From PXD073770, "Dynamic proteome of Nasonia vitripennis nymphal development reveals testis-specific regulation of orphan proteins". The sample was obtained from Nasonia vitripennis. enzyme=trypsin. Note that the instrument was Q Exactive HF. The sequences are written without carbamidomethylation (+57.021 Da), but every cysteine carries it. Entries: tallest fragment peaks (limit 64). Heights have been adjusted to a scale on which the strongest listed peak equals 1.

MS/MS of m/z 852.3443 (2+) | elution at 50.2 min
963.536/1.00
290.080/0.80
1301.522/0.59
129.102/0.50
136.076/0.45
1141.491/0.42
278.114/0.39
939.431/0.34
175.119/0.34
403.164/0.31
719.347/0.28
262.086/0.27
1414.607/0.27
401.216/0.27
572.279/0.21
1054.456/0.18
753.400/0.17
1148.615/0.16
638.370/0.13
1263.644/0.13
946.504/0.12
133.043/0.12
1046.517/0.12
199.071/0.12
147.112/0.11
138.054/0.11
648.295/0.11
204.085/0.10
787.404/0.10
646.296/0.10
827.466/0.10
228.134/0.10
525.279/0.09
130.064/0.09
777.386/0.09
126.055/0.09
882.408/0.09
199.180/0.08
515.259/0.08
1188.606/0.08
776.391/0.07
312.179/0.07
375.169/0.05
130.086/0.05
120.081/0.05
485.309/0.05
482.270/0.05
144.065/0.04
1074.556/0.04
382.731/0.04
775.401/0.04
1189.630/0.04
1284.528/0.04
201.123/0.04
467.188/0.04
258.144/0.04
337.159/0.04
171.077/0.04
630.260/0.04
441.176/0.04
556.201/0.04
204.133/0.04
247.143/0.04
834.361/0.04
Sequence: CEICSDGYFGNPER, high, 99%
Elemental formula: C70H102N20O26S2; Calculated mass: 1702.6716 Da; Precursor mass error: +1.5 ppm; Share of listed intensity explained: 50%; Backbone bonds with an ion: 11 of 13; Source protein: Laminin subunit gamma-1 (A0A7M7G9M7); Organism: Nasonia vitripennis; Precursor neutral mass: 1702.674 Da; Order taken from the database: C1-E2, P12-E13
Ions assigned:
ion	m/z
y1	175.119
y3	401.216
y4	515.259
y5	572.279
y6	719.347
y7	882.408
y8	939.431
y9	1054.456
y10	1141.491
y11	1301.522
y12	1414.607
b2	290.080
b3	403.164
a1	133.043
a2	262.086
a3	375.169
immonium F	120.081
immonium Y	136.076
Another precursor seems to contribute: YNYDGQPIDINVHR, charge 2, m/z 852.41; its peaks: b2 278.114, y2 312.179, b3 441.176, b4 556.201, y5 638.370, y6 753.400, y8 963.536, y10 1148.615, y11 1263.644